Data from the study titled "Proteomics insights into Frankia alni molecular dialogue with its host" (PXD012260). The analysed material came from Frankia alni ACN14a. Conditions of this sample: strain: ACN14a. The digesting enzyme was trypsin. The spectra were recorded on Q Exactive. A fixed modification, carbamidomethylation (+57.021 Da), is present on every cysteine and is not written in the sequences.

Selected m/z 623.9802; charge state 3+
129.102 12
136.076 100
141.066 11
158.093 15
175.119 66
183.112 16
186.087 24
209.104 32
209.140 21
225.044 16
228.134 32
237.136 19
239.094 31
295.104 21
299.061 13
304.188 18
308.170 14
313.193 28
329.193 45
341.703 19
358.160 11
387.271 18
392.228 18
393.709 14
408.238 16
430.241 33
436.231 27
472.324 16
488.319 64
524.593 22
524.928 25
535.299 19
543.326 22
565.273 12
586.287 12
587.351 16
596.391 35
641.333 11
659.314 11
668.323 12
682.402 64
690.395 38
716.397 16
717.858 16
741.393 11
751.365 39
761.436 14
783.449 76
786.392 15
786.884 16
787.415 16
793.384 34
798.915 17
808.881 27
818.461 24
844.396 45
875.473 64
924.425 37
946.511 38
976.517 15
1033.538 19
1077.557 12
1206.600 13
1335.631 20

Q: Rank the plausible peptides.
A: LNAHVEEMYTGHTLVR 99%

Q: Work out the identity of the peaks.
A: [(136.076, "imm Y"), (783.449, "y7"), (175.119, "y1"), (682.402, "y6"), (488.319, "y4"), (946.511, "y8"), (924.425, "b8"), (793.384, "b7"), (209.104, "internal-AH"), (228.134, "b2"), (313.193, "y5 2+"), (436.231, "b4"), (524.928, "y13 3+ iso1"), (186.087, "internal-NA"), (524.593, "y13 3+"), (209.140, "internal-HV-CO"), (1335.631, "y11"), (237.136, "internal-HV"), (341.703, "y6 2+"), (535.299, "b5"), (387.271, "y3"), (392.228, "y7 2+"), (304.188, "y5-H2O 2+"), (408.238, "a4"), (717.858, "y12 2+"), (158.093, "y1-NH3"), (786.392, "y13 2+"), (308.170, "internal-AHV"), (1206.600, "y10"), (668.323, "y11 2+"), (1077.557, "y9"), (586.287, "y15 3+"), (659.314, "y11-H2O 2+"), (358.160, "internal-VEE")]
Looks chimeric with: GASGTGGAFLTPGR (2+), giving y3 329.193, y4 430.241, y5 543.326, y6 690.395, y7 761.436, y9 875.473, y10 976.517, y11 1033.538